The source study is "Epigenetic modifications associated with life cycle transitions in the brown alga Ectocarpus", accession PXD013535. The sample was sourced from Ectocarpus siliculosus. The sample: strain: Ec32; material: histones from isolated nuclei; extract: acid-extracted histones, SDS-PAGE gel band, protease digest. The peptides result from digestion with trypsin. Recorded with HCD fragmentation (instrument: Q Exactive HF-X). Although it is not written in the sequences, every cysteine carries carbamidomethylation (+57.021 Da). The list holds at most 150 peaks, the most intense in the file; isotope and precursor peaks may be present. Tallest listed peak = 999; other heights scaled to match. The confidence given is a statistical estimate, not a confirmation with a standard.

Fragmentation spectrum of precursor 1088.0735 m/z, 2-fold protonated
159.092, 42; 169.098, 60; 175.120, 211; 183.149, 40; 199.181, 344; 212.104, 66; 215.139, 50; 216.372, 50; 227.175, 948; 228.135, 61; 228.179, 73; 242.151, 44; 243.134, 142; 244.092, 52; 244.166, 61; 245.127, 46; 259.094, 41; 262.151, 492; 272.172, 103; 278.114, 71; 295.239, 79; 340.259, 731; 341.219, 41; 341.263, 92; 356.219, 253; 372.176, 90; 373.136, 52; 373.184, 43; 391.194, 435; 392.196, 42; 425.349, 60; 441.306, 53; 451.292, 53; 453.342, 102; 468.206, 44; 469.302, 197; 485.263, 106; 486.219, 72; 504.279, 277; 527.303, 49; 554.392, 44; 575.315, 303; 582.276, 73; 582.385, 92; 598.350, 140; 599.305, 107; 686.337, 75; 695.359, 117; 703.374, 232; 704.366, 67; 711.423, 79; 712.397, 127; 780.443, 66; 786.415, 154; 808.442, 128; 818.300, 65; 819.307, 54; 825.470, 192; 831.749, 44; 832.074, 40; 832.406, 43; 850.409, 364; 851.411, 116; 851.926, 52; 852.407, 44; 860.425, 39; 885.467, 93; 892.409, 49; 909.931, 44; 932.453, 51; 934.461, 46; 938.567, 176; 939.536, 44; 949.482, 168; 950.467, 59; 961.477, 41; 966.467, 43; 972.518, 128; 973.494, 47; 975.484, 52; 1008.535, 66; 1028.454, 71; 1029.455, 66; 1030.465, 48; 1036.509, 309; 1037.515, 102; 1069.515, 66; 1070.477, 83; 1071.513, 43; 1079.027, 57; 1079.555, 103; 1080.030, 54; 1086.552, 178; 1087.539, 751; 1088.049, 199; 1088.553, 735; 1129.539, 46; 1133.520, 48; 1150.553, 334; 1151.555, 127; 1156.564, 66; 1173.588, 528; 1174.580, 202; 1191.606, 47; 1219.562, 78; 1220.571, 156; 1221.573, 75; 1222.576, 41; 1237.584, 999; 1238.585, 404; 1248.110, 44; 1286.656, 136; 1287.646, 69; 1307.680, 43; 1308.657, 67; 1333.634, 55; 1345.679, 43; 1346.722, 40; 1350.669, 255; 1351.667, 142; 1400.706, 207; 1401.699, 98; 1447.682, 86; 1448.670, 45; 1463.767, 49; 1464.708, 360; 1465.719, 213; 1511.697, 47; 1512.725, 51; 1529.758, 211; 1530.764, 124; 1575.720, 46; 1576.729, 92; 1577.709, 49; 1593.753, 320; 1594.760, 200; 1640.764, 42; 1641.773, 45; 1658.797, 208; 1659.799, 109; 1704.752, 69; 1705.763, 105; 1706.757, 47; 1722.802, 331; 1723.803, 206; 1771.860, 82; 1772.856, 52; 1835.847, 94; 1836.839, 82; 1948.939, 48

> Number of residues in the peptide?
19 residues in total.

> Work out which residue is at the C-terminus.
Residue: arginine (R).

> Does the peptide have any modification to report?
Yes, the following: oxidation on M13.

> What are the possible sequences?
LLLLEENLSNSVM(ox)QALESR, 0.99

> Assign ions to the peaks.
1237.58 y11; 227.18 b2; 340.26 b3; 1173.59 y11-CH4SO; 262.15 y2; 391.19 y3; 1238.59 y11 M+1; 850.41 y7; 1464.71 y13; 199.18 a2; 1150.55 y10; 1722.80 y15; 1593.75 y14; 1036.51 y9; 575.32 y5; 504.28 y4; 1350.67 y12; 356.22 int. LLE; 703.37 y6; 1465.72 y13 M+1; 175.12 y1; 1529.76 y14-CH4SO; 1658.80 y15-CH4SO; 1400.71 y13-CH4SO; 1723.80 y15 M+1; 1594.76 y14 M+1; 469.30 int. LLLE; 825.47 b7; 1086.55 y10-CH4SO; 949.48 y8; 1220.57 y11-NH3; 786.42 y7-CH4SO; 243.13 int. LE; 1351.67 y12 M+1; 808.44 b7-NH3; 1151.56 y10 M+1; 1530.76 y14-CH4SO M+1; 851.41 y7 M+1; 1659.80 y15-CH4SO M+1; 485.26 int. LLEE; 1705.76 y15-NH3; 1079.56 precursor-NH3²⁺; 1037.52 y9 M+1; 453.34 b4; 1401.70 y13-CH4SO M+1; 341.26 b3 M+1; 1576.73 y14-NH3; 582.39 b5; 372.18 int. LEE; 1447.68 y13-NH3; 711.42 b6; 1219.56 y11-H2O; 1221.57 y11-NH3 M+1; 228.18 b2 M+1; 486.22 int. LEEN; 228.14 int. NL; 425.35 a4; 1333.63 y12-NH3; 373.14 int. EEN; 244.09 int. EN; 932.45 y8-NH3; 215.14 int. LE-CO; 1133.52 y10-NH3; 1706.76 y15-NH3 M+1; 245.13 y2-NH3; 554.39 a5; 909.93 y16-NH3²⁺; 852.41 y7 M+2; 966.47 y17-NH3²⁺; 373.18 y3-H2O; 832.41 y7-H2O; 392.20 y3 M+1; 259.09 int. EE; 1222.58 y11-NH3 M+2

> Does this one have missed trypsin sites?
None.